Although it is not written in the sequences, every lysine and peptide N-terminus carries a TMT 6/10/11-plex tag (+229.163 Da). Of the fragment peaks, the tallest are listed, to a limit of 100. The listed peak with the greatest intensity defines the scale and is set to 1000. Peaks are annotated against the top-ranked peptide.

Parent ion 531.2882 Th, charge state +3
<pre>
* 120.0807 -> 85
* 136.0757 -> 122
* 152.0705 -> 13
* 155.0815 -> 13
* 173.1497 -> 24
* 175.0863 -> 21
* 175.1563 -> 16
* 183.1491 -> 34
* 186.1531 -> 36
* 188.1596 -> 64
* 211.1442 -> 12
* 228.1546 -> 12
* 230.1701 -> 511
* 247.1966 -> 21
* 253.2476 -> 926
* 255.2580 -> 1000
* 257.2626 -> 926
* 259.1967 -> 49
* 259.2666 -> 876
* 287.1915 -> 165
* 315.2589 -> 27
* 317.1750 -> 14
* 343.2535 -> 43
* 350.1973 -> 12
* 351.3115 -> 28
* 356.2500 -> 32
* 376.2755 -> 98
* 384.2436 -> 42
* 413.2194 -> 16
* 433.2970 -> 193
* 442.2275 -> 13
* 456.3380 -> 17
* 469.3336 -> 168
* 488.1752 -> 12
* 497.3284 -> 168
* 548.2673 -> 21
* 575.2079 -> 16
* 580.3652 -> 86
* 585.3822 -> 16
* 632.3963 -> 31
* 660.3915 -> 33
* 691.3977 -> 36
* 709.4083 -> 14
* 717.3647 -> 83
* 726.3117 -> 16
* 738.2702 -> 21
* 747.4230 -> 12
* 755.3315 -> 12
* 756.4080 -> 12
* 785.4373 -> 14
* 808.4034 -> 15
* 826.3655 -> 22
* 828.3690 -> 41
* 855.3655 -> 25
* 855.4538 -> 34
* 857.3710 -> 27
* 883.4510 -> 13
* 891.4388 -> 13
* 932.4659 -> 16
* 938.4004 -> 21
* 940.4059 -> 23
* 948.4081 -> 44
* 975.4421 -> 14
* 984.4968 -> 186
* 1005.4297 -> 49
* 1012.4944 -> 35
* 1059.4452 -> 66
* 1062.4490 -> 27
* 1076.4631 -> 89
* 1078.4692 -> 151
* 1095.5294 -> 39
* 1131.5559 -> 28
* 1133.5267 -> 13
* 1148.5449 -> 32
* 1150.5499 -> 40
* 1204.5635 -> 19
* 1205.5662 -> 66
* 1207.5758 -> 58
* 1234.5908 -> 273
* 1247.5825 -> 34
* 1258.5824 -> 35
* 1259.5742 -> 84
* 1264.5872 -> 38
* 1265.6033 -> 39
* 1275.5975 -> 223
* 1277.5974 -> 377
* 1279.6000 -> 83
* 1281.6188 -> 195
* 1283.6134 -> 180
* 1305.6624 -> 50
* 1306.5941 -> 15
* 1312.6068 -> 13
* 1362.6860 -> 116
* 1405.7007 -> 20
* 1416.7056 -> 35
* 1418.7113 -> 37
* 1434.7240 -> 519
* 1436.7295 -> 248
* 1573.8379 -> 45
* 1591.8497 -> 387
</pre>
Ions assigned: none
Proposed sequence: unidentified

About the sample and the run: Derived from Lathyrus oleraceus subsp. oleraceus. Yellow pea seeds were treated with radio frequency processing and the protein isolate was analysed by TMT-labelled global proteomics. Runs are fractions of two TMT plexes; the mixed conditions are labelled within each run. Experimental condition: material: seed protein isolate. Digestion of the proteins employed trypsin. These spectra were measured on Q Exactive.